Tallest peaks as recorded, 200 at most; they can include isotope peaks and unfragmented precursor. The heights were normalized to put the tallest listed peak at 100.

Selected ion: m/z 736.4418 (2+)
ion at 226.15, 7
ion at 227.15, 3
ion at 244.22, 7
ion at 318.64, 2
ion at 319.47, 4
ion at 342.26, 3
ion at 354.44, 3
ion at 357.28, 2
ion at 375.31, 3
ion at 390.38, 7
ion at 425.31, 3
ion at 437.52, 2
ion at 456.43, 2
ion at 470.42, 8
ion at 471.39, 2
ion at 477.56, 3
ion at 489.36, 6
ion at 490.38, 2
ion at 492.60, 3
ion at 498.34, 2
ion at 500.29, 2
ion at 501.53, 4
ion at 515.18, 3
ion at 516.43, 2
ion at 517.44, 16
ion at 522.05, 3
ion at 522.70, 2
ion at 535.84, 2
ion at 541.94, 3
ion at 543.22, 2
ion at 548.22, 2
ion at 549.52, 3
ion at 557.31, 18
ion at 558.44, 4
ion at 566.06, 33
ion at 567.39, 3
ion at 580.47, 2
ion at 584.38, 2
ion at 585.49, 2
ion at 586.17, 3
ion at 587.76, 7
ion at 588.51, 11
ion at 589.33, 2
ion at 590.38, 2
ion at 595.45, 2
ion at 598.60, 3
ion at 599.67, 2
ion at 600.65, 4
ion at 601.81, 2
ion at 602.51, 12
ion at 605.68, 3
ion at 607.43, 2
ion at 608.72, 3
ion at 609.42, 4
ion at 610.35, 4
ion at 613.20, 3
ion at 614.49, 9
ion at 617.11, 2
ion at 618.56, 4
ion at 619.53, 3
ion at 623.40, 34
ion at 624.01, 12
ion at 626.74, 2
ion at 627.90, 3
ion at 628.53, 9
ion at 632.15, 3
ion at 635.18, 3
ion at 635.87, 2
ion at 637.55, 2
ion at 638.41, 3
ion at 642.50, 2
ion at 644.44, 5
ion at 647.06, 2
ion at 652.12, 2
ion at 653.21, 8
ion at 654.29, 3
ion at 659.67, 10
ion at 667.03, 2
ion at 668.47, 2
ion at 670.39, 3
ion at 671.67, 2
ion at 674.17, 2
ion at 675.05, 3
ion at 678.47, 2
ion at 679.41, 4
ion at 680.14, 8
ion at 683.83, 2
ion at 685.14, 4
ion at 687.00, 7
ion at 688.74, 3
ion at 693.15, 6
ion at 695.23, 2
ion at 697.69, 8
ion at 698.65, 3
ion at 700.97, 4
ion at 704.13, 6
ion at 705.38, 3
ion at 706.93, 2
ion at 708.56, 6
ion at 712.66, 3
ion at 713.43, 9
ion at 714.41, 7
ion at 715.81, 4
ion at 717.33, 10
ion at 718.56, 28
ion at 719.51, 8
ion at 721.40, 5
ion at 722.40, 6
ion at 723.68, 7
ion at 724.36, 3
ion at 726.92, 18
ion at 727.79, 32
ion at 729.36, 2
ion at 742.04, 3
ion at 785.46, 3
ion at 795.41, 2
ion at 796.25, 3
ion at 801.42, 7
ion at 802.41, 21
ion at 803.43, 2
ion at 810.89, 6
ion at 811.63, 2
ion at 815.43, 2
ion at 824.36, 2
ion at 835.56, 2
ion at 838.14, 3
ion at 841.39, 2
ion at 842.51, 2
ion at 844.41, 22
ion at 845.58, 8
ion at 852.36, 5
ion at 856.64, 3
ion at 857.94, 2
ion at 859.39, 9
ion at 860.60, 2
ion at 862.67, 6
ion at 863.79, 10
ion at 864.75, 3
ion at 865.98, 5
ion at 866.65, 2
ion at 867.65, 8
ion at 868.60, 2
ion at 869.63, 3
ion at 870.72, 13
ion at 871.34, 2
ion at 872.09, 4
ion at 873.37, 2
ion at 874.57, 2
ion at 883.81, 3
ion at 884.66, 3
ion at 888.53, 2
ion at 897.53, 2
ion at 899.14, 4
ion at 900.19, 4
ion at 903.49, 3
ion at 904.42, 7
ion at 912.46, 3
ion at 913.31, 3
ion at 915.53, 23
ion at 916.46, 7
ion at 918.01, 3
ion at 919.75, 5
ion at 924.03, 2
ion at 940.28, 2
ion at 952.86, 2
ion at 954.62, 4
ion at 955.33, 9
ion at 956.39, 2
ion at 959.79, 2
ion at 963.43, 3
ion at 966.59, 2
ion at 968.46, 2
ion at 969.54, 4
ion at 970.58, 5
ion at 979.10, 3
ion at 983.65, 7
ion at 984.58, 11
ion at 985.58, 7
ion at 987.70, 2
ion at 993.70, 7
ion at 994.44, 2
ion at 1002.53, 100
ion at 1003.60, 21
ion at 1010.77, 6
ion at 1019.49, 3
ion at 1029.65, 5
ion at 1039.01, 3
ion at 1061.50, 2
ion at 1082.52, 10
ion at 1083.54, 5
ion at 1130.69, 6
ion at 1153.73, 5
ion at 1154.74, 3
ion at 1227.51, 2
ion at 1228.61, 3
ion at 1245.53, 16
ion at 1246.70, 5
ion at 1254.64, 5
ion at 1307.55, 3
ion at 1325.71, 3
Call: LIDKSAIEIVATAK
Posterior probability: 0.99
Mods: none
Theoretical neutral mass: 1470.8657 Da
Precursor mass error: +2.2 ppm
Explained intensity: 37%
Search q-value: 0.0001
Neutral mass: 1470.869 Da
Annotated peaks: 489.36 [y5]; 602.51 [y6]; 844.41 [y8]; 915.53 [y9]; 1002.53 [y10]; 1130.69 [y11]; 566.06 [y11 2+]; 1245.53 [y12]; 623.40 [y12 2+]; 342.26 [b3]; 557.31 [b5]; 628.53 [b6]; 1082.52 [b10]; 1153.73 [b11]; 1254.64 [b12]; 1325.71 [b13]; 984.58 [y10-H2O]; 614.49 [y12-H2O 2+]; 713.43 [y7-H2O or a7]; 727.79 [precursor-H2O 2+]; 490.38 [y5 isotope]; 558.44 [b5 isotope]; 845.58 [y8 isotope]; 916.46 [y9 isotope]; 1003.60 [y10 isotope]; 1083.54 [b10 isotope]; 1154.74 [b11 isotope]; 1246.70 [y12 isotope]

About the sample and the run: Species listed for the study: Bathymodiolus thermophilus and Bathymodiolus azoricus. Conditions of this sample: material: gill tissue. Peptides were produced with trypsin as the protease. Fragment masses are of low resolution, good to about 0.5 m/z.